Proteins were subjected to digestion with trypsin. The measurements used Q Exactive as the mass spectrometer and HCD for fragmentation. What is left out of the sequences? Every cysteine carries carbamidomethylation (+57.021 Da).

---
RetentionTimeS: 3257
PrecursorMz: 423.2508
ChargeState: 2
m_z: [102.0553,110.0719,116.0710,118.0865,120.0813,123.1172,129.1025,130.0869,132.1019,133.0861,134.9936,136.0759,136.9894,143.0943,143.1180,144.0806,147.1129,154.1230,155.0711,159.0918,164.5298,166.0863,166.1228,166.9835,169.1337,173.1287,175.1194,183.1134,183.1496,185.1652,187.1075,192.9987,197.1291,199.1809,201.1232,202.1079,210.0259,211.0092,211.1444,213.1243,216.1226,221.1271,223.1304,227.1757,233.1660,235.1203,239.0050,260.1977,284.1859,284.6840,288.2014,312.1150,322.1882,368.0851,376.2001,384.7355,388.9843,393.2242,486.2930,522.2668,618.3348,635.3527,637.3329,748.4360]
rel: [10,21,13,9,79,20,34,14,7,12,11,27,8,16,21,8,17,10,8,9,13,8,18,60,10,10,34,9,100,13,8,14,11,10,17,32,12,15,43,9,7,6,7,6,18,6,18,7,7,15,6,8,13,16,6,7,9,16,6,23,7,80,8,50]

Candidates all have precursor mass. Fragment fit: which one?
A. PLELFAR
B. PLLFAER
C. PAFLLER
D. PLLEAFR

D (PLLEAFR).

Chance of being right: 99%
Fragment ions:
a2 183.1496
y5 635.3527
immonium F 120.0813
y6 748.4360
b2 211.1444
y1 175.1194
y4 522.2668
y3 393.2242
y2 322.1882
immonium E 102.0553
y3-NH3 376.2001